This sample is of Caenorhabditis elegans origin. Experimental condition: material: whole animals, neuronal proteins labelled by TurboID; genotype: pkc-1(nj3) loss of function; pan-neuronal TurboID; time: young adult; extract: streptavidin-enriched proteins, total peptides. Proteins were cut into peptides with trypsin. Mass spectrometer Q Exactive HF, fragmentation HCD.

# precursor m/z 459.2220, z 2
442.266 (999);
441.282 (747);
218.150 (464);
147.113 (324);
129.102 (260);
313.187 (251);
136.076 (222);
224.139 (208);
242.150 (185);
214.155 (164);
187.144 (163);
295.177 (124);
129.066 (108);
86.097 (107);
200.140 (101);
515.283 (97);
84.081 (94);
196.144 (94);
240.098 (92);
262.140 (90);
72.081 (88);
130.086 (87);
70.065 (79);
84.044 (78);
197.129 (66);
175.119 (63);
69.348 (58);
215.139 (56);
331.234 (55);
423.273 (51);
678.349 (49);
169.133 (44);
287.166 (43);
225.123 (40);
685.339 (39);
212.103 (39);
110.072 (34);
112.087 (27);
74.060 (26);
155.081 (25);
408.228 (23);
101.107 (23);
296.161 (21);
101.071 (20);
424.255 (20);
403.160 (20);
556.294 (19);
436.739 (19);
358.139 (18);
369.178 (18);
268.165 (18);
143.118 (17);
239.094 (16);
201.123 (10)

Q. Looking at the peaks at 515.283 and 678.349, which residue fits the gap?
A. With a residue mass of 163.063, tyrosine (Y) matches the gap of 163.066.

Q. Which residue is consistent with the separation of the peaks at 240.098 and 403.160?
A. The observed gap, 163.062, agrees with the residue mass of tyrosine (Y), 163.063.

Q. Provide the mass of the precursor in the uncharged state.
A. 916.429 Da, where the mass equals 2 times (m/z − 1.00728).

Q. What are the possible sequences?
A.
* (-17.03)-QQYGPVDK: 0.95

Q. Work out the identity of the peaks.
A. 147.113 y1, 129.102 y1-18, 136.076 immonium Y, 515.283 y5, 84.081 immonium K-17, 240.098 b2, 262.140 y2, 72.081 immonium V, 130.086 y1-17, 70.065 immonium P, 84.044 a1, 678.349 y6, 212.103 a2, 101.107 immonium K, 101.071 immonium Q, 403.160 b3, 369.178 GPVD internal

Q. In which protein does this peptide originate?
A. Pyruvate carboxylase 1 (pyc-1, O17732), residues 1021 to 1028.